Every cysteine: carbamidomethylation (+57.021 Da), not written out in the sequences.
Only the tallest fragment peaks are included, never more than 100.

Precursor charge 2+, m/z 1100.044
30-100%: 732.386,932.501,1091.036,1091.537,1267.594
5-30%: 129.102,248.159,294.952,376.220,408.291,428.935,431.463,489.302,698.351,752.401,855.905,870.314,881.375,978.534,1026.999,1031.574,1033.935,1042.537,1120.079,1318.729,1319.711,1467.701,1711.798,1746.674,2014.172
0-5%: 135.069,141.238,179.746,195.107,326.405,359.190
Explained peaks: y2 +TK at 248.159; y3 +Q at 376.220; y4 +I at 489.302; y7 +GGE at 732.386; y9 +SL at 932.501; y10 +V at 1031.574; y13 +SSL at 1318.729; y19 2+ at 1042.537; b7 at 881.375; b11 at 1267.594; b13 +SL at 1467.701; b16 2+ +GGE at 855.905; b19 2+ +IQT at 1026.999; y1-H2O at 129.102; y3-NH3 at 359.190; p-H2O 2+ at 1091.036; p-NH3 2+ at 1091.537
Potential peptides:
#1 DEKQENHSSLVSLGGEIQTK - 0.90
Theoretical neutral mass: 2198.0815 Da
Matched intensity: 76%
Bonds covered: 9 of 19
Protein's organism: Homo sapiens
Residues whose order the peaks leave open: E2-H7, S8-L10, S12-L13, G14-E16

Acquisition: Sample origin: Homo sapiens. Digestion was done with trypsin. These are HCD spectra.